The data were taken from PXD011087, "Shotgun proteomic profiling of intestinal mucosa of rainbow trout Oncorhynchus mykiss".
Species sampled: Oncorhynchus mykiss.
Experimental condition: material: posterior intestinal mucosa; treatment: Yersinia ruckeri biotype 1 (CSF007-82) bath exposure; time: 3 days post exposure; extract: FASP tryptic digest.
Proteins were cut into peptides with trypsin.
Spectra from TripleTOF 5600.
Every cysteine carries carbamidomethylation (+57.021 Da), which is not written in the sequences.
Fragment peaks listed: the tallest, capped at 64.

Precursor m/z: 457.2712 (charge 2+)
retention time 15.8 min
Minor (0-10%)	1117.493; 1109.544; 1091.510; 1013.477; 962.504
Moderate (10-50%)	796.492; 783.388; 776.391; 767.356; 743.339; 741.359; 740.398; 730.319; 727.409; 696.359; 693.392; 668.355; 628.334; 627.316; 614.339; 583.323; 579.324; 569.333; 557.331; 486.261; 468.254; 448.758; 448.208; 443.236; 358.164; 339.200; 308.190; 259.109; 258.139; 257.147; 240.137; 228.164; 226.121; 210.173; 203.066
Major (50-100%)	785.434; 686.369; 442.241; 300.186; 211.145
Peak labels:
785.434  y7
686.369  y6
300.186  y3
211.145  b2-NH3
448.758  prec-NH3++
614.339  b5
468.254  b4-H2O
486.261  b4
339.200  b3-H2O
557.331  y5
693.392  b6-H2O
668.355  y6-H2O
Call: KVEEKPLA
Confidence: secure, 99%
Mods: none
Chemical formula: C41H72N10O13
Mass error: -0.2 ppm
Backbone bonds with an ion: 5 of 7
Observed mass: 912.528 Da
Order not shown by the fragments: P6-A8